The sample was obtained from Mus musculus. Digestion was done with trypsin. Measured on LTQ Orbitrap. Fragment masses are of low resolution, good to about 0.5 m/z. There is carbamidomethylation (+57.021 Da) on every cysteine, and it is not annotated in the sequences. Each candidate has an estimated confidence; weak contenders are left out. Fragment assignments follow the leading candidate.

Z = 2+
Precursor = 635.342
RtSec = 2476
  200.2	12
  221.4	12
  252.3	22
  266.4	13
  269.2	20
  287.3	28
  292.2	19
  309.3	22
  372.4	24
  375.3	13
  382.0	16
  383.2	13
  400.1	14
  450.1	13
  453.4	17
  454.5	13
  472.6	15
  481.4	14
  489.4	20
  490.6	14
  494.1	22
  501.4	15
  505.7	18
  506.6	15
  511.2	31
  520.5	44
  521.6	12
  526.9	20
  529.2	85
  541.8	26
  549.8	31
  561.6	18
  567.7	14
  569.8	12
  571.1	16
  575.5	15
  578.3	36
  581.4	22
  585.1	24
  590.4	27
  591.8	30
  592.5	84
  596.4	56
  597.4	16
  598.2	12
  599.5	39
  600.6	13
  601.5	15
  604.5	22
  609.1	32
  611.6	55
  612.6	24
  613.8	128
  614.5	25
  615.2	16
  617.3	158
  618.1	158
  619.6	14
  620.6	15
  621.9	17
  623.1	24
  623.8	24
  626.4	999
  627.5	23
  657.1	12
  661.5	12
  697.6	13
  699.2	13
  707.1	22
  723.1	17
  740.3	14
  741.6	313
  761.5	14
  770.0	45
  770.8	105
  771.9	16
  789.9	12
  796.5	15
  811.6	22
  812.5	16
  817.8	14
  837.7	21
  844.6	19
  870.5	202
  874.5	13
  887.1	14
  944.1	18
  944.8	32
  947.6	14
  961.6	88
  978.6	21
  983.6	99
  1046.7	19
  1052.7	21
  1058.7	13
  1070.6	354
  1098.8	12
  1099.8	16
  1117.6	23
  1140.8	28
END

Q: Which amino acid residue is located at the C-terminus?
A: Lysine, i.e. K.

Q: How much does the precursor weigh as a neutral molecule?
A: Multiplying (m/z − 1.00728) by 2 gives a neutral mass of 1268.669 Da.

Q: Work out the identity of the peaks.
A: y7 = 741.6, y8 = 870.5, y9 = 983.6, y10 = 1070.6, b3 = 287.3, b5 = 529.2, b11 = 1117.6, y10-H2O = 1052.7, b5-H2O = 511.2, a4 = 372.4

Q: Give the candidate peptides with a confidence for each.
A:
#1 AQSLEPYGTGLK[Label:13C(6)] (very strong)